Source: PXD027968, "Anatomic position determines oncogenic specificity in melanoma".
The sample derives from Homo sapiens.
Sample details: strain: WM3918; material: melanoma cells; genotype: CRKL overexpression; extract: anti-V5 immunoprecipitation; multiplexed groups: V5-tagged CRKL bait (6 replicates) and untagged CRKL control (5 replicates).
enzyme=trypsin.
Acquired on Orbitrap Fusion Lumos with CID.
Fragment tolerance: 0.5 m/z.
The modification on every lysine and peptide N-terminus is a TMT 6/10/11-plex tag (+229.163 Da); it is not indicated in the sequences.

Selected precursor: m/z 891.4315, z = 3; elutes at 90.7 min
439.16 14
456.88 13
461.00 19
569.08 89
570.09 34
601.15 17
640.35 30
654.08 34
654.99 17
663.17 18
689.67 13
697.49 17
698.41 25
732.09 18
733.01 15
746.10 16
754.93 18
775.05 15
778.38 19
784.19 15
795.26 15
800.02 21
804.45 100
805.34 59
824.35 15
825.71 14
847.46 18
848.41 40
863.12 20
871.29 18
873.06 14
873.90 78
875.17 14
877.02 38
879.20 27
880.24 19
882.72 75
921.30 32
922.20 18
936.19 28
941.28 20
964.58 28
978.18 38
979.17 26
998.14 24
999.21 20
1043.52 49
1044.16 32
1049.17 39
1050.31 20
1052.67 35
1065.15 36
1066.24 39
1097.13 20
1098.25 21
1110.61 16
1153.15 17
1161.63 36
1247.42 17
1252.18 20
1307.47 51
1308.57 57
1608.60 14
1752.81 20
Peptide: NVMSAFGLTDDQVSGPPSAPAE[Dehydrated]DR
Estimated confidence: speculative, 20%
Not ruled out: NVMSAFGLTDDQVSGPPSAPAED[Dehydrated]R, speculative, 20%; another sequence or form, tentative, 60%
Positional isomers that this scan does not fully resolve.
Identified fragments, assuming the first:
* 569.08 = y5
* 640.35 = y6
* 824.35 = y8
* 921.30 = y9
* 461.00 = y9++
* 978.18 = y10
* 1065.15 = y11
* 732.09 = b5
* 879.20 = b6
* 936.19 = b7
* 1049.17 = b8
* 754.93 = b12++
* 804.45 = b13++
* 848.41 = b14++
* 1052.67 = b19++
* 1247.42 = b10-H2O
* 795.26 = b13-H2O++
* 1043.52 = b19-H2O++
* 570.09 = y5 isotope
* 880.24 = b6 isotope
* 922.20 = y9 isotope
* 979.17 = y10 isotope
* 1050.31 = b8 isotope